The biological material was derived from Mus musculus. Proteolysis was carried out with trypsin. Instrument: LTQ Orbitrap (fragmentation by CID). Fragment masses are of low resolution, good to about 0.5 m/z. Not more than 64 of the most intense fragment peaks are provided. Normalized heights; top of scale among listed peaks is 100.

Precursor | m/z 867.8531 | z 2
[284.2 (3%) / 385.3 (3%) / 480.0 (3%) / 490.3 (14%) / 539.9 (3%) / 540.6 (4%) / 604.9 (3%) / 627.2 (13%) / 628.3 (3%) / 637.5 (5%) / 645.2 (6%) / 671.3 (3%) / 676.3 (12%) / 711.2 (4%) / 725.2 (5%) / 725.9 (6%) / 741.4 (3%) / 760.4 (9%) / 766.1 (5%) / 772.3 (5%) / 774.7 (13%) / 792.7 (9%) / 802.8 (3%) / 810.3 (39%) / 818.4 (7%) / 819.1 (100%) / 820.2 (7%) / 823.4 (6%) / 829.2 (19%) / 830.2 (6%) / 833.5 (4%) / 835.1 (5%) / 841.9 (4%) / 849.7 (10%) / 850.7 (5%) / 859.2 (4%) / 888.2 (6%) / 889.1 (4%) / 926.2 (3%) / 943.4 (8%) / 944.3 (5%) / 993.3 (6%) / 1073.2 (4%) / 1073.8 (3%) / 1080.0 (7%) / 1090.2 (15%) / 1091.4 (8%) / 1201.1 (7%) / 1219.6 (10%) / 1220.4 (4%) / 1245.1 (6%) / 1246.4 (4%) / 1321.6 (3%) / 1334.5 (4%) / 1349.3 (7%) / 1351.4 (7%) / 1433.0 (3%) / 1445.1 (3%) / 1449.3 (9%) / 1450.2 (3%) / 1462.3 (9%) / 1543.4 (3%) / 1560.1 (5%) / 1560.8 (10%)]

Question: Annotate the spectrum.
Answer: 490.3 = y3 | 627.2 = b6-H2O | 628.3 = b6-H2O isotope | 645.2 = b6 | 676.3 = y11-H3PO4²⁺ | 772.3 = y5 | 774.7 = y12²⁺ or b7-H2O | 819.1 = precursor-H3PO4²⁺ | 829.2 = y6 | 830.2 = y6 isotope | 943.4 = y7 | 944.3 = y7 isotope | 1090.2 = y8 | 1219.6 = y9 | 1351.4 = y11-H3PO4 | 1449.3 = y11 | 1450.2 = y11 isotope | 1560.8 = b13

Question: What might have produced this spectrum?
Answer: SVVTEEFNGS[Phospho]DWER
ID confidence: 0.99